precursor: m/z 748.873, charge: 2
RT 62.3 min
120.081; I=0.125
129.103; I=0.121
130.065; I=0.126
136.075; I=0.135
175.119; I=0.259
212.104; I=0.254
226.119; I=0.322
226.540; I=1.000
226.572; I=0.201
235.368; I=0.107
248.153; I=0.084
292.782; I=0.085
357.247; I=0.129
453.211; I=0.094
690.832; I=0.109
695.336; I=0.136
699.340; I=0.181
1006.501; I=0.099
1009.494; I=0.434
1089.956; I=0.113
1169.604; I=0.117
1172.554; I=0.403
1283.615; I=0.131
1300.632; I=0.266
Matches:
* VPQYSNILEYDR: 0.99
Molecular formula: C67H101N17O22
Explained intensity: 46%
Cleavages seen: 7 of 11
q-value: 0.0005
Protein: Zn(2)-C6 fungal-type domain-containing protein (FOMPIDRAFT_1142296, S8EEH4)
Position in protein: 451-462
Precursor neutral mass: 1495.731 Da
Order taken from the database: S5-I7, L8-E9, Y10-D11
Peak identities:
175.119,y1
453.211,y3
695.336,y5
1009.494,y8
1172.554,y9
1300.632,y10
699.340,y11²⁺
690.832,y11-NH3²⁺
226.119,internal-PQ
136.075,imm Y

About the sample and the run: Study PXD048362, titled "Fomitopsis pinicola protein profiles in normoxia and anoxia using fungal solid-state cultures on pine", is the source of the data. The sample analysed here came from Fomitopsis pinicola. For digestion, trypsin was used. Acquisition instrument: Orbitrap Exploris 480.